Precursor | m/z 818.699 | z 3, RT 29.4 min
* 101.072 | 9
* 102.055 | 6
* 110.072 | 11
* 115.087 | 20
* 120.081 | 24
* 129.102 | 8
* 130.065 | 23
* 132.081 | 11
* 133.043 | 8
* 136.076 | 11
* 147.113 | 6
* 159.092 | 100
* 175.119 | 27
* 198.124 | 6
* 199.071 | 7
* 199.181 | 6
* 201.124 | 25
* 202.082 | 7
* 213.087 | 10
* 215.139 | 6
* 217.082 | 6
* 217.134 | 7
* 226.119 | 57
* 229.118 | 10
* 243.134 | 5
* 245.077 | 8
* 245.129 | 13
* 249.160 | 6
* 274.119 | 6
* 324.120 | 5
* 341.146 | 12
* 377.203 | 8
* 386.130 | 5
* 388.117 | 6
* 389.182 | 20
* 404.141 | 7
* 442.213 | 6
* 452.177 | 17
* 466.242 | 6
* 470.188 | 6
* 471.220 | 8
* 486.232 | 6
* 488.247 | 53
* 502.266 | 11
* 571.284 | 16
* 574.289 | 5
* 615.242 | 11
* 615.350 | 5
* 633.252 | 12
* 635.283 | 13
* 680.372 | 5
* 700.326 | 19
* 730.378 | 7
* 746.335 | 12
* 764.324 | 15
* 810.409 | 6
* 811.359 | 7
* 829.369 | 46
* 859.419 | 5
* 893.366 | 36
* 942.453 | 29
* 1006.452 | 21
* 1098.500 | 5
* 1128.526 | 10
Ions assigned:
175.12 → y1
488.25 → y4
635.28 → y5
764.32 → y6
893.37 → y7
1006.45 → y8
245.08 → b2
470.19 → b4
633.25 → b5
746.34 → b6
859.42 → b7
471.22 → y4-NH3
571.28 → y5-CH4SO
700.33 → y6-CH4SO
829.37 → y7-CH4SO
942.45 → y8-CH4SO
1128.53 → y9-CH4SO
324.12 → b3-H2O
452.18 → b4-H2O
615.24 → b5-H2O
102.06 → a1
217.08 → a2
198.12 → int PQ-CO
201.12 → int LD-CO
202.08 → int SN
213.09 → int DP
215.14 → int IE-CO
226.12 → int PQ
229.12 → int LD
243.13 → int IE
274.12 → int SW
341.15 → int DPQ
389.18 → int PQY
404.14 → int DSNS
502.27 → int PQYL
615.35 → int PQYLL
730.38 → int PQYLLD
101.07 → Q immonium
136.08 → Y immonium
159.09 → W immonium
Assignment: EDPQYLLDSNSWIEEM(ox)PSER (confidence 99%)
Modified residues: oxidation on M16 | Chemical formula: C105H156N26O40S | Monoisotopic mass: 2453.0693 Da | Intensity explained: 76% | Protein: C4a anaphylatoxin (LOC100059239, A0A9L0R7H5) | Taxon: Equus caballus | Observed mass: 2453.075 Da

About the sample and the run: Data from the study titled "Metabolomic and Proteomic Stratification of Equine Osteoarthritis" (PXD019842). Sample: Equus caballus. Sample conditions: material: synovial fluid; extract: ProteoMiner depleted. The enzyme used for digestion was trypsin. Instrument: Q Exactive.